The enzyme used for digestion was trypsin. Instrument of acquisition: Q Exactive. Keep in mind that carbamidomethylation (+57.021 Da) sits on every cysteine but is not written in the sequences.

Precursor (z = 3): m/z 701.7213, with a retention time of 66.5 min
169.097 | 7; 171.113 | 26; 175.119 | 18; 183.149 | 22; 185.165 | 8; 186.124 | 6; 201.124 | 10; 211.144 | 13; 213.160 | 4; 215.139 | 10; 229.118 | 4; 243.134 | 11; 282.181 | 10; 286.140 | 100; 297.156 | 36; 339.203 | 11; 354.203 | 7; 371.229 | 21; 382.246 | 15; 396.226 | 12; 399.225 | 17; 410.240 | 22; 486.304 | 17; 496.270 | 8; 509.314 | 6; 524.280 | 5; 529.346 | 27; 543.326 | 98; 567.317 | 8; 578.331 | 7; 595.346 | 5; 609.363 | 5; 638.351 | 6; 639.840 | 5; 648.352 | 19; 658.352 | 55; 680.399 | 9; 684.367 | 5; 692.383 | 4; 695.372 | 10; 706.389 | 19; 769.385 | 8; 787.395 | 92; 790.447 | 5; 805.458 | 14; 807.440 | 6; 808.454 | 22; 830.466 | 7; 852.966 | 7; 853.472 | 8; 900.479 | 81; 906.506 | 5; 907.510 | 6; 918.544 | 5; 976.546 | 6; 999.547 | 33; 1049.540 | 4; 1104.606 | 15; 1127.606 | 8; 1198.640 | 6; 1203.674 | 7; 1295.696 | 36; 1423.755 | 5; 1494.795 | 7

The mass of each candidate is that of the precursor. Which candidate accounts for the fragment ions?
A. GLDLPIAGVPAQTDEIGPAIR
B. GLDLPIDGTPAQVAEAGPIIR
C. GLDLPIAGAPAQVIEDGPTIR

Option C. Match counts for b and y ions: 10 for A, 8 for B and 23 for C.

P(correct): 0.99
Annotated peaks: 175.119 y1 +R, 486.304 y4 +PTI, 543.326 y5 +G, 658.352 y6 +D, 787.395 y7 +E, 900.479 y8 +I, 999.547 y9 +V, 1127.606 y10 +Q, 1198.640 y11 +A, 1295.696 y12 +P, 648.352 y12^2+, 1423.755 y14 +GA, 1494.795 y15 +A, 852.966 y17^2+ +PI, 171.113 b2 +GL, 286.140 b3 +D, 399.225 b4 +L, 609.363 b6 +PI, 680.399 b7 +A, 808.454 b9 +GA, 976.546 b11 +PA, 1104.606 b12 +Q, 1203.674 b13 +V, 186.124 y3-H2O^2+, 769.385 y7-H2O, 639.840 y12-NH3^2+, 790.447 b9-H2O, 371.229 a4, 169.097 internal AP, 183.149 internal LP-CO, 185.165 internal VI-CO, 201.124 internal LD-CO, 211.144 internal LP, 213.160 internal VI, 215.139 internal TI, 229.118 internal LD, 243.134 internal IE, 282.181 internal PIA, 297.156 internal PAQ, 339.203 internal PIAG, 396.226 internal PAQV, 410.240 internal PIAGA, 509.314 internal PAQVI, 638.351 internal PAQVIE, 853.472 y17^2+ 13C